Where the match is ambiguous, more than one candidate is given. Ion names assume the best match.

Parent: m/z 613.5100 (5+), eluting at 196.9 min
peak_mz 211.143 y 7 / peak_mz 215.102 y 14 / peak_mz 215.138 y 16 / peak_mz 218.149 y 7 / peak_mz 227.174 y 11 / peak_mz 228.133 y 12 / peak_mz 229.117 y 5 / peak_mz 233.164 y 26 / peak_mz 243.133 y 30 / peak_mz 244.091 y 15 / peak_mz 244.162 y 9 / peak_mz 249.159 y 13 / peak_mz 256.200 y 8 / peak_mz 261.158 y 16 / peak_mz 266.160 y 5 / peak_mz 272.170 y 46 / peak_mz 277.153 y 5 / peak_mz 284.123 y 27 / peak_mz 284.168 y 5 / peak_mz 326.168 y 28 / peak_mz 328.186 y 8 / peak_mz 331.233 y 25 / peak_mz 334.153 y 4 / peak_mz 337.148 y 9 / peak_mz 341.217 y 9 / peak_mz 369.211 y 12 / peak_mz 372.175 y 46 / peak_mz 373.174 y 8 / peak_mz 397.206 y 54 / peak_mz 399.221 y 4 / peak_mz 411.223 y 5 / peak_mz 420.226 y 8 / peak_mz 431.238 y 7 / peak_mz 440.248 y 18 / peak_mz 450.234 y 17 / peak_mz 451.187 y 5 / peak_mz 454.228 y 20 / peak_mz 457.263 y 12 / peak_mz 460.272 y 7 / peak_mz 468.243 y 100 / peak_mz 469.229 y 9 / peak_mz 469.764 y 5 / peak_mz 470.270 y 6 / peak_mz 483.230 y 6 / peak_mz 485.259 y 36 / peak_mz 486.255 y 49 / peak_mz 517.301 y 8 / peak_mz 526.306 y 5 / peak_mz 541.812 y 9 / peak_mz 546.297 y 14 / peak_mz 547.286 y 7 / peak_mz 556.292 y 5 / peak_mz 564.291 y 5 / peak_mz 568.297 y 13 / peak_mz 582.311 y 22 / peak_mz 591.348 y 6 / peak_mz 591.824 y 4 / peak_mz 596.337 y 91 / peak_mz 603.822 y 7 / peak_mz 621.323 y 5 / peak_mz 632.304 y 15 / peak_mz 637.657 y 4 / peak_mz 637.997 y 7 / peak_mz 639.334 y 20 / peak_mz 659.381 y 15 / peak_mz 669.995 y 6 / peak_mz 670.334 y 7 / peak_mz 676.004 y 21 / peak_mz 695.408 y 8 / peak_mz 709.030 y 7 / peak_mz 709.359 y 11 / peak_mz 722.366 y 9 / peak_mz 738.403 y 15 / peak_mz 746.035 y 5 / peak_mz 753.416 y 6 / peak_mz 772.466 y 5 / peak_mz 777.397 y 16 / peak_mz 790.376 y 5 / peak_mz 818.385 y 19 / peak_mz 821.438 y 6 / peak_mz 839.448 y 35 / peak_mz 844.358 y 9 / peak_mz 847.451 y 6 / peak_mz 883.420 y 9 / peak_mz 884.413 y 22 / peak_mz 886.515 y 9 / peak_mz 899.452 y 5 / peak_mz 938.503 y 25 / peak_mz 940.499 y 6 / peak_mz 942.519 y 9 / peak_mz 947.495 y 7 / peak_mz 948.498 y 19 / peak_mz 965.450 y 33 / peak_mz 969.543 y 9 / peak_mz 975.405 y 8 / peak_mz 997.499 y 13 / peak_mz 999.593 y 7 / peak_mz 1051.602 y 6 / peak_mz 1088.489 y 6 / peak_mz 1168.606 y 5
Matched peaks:
y2+ 284.168
y3+ 431.238
y4+ 568.297
y5+ 639.334
y6+ 738.403
y7+ 839.448
y7++ 420.226
y8++ 469.764
y9+ 1051.602
y9++ 526.306
y10++ 591.824
y15++ 899.452
y16+++ 637.657
y17+++ 676.004
y18+++ 709.030
y20+++ 790.376
b2+ 243.133
b3+ 372.175
b4+ 485.259
b5+ 582.311
y2-H2O+ 266.160
y7-H2O+ 821.438
y7-H2O++ 411.223
y9-H2O++ 517.301
a2+ 215.138
a4+ 457.263
PLD internal 326.168
VDI internal 328.186
EEIP internal 469.229
IDKE internal 486.255
y8++ isotope 470.270
y18+++ isotope 709.359
Best match: IEEIPLDQ[Deamidated]VDIDKENEMLVTVAHFHK - 70%; alternatively IEEIPLDQVDIDKEN[Deamidated]EMLVTVAHFHK - 20%; alternatively IEEIPLDQVDIDKENEMLVTVAHFHK selected as M+1 - 5%
Source protein: Ubiquitin carboxyl-terminal hydrolase 7 (USP7, Q93009) | Protein positions: 972-997

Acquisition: Biological source: Homo sapiens. Conditions of this sample: material: glioblastoma cell line cells. Fragment ions were generated by HCD.